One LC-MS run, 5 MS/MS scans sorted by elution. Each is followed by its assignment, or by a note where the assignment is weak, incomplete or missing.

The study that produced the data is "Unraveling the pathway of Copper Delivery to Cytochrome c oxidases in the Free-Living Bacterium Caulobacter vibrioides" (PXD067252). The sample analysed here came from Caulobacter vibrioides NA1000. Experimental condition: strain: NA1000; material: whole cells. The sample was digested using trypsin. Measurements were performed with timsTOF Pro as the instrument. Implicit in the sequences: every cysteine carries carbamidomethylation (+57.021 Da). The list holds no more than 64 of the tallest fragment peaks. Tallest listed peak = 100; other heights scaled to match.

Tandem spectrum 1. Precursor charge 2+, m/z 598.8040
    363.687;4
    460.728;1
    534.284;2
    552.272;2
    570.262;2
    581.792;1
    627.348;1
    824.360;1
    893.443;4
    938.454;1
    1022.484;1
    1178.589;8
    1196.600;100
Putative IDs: {"ELLDRHEER": "90%"}
Modified residues: none; Molecular formula: C49H81N17O18; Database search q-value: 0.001
Peaks accounted for: precursor 1196.600; y5^2 363.687; b7 893.443; y8^2 534.284; y4 570.262; b8 1022.484; y6-NH3 824.360; b5 627.348

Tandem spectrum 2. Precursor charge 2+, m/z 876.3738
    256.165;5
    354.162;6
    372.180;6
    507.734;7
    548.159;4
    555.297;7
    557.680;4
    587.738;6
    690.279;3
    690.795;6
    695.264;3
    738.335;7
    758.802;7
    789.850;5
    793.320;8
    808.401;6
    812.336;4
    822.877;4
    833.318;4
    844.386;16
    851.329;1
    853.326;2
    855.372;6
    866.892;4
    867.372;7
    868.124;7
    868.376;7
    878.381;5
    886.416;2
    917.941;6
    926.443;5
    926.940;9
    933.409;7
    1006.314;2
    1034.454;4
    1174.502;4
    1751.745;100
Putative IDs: {"LEEVCSTM[+15.9949]ACHGSVR": "90%"}
Modified residues: oxidation on M8; Molecular formula: C68H114N22O26S3; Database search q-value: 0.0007
Peaks accounted for: precursor-CH4SO^2 844.386; y8 933.409; precursor-H2O^2 867.372; y5 555.297; b3-H2O 354.162; y12^2 690.795; b3 372.180; y9 1034.454

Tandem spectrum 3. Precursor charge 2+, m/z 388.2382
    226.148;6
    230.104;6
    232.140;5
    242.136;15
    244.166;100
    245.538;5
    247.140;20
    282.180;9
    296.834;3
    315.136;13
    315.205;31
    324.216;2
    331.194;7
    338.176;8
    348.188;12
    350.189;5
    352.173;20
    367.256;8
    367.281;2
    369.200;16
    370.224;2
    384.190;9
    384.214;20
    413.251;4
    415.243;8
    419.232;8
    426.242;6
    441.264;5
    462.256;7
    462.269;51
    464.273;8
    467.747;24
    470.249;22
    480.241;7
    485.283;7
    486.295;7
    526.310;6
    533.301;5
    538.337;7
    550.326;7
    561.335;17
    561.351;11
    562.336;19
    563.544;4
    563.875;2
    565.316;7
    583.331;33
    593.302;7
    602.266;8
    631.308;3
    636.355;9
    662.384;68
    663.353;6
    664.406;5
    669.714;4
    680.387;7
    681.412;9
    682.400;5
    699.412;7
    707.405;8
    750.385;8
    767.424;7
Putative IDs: {"LTVFAPK": "99%"}
Modified residues: none; Molecular formula: C38H62N8O9; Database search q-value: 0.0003
Peaks accounted for: y2 244.166; y6 662.384; y4 462.269; y3 315.205; y5 561.335; int(TVF) 348.188

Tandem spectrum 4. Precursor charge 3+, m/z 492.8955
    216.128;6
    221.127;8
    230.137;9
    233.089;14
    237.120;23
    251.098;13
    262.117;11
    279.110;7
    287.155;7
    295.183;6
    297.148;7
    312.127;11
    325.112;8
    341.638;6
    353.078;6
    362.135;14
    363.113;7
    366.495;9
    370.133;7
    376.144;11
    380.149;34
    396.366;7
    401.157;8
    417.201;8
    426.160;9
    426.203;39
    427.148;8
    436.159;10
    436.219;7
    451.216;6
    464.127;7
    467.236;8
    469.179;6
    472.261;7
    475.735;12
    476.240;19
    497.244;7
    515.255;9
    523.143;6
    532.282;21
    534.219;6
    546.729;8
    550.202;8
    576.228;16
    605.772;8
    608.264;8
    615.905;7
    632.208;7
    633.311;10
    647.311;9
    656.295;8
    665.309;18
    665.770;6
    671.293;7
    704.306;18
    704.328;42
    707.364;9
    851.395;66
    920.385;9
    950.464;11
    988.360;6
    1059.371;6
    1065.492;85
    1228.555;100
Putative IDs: {"TFYDLWDTPYR": "70%"}
Peaks accounted for: y9 1228.555; y8 1065.492; y7^2 475.735; y7 950.464; y5-H2O 633.311; a2 221.127; y9-H2O^2 605.772

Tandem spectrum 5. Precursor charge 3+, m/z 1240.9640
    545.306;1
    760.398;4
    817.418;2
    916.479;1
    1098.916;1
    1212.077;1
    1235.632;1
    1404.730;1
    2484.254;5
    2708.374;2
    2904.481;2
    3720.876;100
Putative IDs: {"QAPAERPQSSGAGAGATSEEAQIVEAVIVVGSQIEGAR": "60%"}
Peaks accounted for: precursor 3720.876; y7 760.398; b30 2904.481; y8 817.418; y9 916.479; y5 545.306; b25^2 1212.077